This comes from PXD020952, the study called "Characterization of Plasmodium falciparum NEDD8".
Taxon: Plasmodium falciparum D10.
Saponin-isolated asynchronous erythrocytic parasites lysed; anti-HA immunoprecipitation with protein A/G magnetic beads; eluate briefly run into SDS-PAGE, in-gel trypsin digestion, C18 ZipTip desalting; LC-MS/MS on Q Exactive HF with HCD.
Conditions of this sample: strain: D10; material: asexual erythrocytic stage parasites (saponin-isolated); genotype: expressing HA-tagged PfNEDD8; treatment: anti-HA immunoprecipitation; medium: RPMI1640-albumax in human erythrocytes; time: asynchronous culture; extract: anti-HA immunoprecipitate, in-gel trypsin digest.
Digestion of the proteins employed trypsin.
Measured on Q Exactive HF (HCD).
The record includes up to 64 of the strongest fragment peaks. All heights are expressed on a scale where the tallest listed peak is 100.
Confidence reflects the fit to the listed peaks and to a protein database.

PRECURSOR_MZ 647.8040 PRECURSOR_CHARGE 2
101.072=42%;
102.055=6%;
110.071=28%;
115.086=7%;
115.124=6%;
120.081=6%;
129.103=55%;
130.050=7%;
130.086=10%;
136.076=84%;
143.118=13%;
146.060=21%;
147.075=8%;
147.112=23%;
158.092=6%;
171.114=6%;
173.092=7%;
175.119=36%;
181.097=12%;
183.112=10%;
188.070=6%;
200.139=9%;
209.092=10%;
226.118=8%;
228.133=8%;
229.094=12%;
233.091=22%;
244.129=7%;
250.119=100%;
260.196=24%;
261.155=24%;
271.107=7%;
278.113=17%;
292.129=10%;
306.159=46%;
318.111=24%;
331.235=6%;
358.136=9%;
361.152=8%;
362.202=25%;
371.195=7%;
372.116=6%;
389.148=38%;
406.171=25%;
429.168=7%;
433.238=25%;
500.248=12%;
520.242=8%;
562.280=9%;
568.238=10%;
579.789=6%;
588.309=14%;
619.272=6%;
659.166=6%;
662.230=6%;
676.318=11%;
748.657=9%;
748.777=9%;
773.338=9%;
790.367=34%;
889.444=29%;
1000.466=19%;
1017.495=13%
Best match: NYQVNNEATNK
Match probability: 99%
Competing matches: none
Modifications: none
Elemental formula: C53H83N17O21
Theoretical neutral mass: 1293.5949 Da
Precursor mass error: -1.2 ppm
Explained intensity: 62%
Source protein: Cullin-like protein, putative (PF3D7_0629800, C6KTD3)
Peak assignments:
101.072 → immonium Q
102.055 → immonium E
129.103 → y1-H2O
130.086 → y1-NH3
136.076 → immonium Y
147.112 → y1
173.092 → int(AT)
200.139 → int(QV-CO)
228.133 → int(QV)
229.094 → int(NN)
244.129 → y2-NH3
250.119 → a2
261.155 → y2
278.113 → b2
292.129 → int(YQ)
358.136 → int(NNE)
362.202 → y3
389.148 → b3-NH3
406.171 → b3
433.238 → y4
500.248 → y9-H2O 2+
562.280 → y5
676.318 → y6
773.338 → y7-NH3
790.367 → y7
889.444 → y8
1000.466 → y9-NH3
1017.495 → y9